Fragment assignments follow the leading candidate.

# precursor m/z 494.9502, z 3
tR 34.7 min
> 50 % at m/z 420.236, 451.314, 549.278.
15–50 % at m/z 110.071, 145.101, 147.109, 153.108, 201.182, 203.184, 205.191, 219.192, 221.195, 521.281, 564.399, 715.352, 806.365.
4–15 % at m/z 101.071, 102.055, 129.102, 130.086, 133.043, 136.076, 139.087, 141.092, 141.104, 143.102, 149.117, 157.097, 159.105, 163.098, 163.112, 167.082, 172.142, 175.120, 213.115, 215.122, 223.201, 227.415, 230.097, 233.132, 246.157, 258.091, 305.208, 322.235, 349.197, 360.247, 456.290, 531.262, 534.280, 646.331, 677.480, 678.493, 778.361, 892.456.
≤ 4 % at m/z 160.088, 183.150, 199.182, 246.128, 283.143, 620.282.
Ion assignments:
- 102.055: Imm-E
- 133.043: Imm-C(cam)
- 305.208: cleaved tag
- 420.236: b1+
- 451.314: y1+
- 521.281: a2+
- 531.262: b2-H2O+
- 549.278: b2+
- 564.399: y2+
- 646.331: b3+
- 677.480: y3+
- 778.361: a4+
- 806.365: b4+
Sequence: (itraq8)-DEPC(cam)LLK(itraq8) - 0.98
Modifications: an iTRAQ 8-plex tag on the N-terminus, carbamidomethylation on C4 and an iTRAQ 8-plex tag on K7
Molecular formula: C51[13C]14H111N15[15N]2O19S
Theoretical neutral mass: 1481.8373 Da
Error: -5.8 ppm
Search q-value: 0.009
Order not shown by the fragments: none

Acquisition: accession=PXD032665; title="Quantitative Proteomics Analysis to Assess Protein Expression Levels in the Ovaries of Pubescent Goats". Sample from Capra hircus. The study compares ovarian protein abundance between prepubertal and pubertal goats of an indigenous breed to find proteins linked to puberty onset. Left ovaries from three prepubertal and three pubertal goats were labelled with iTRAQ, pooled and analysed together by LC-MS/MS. Conditions of this sample: strain: Anhui white goat; material: ovary; itraq mix: prepubertal and pubertal ovaries. Protease used: trypsin. Spectra from Q Exactive HF.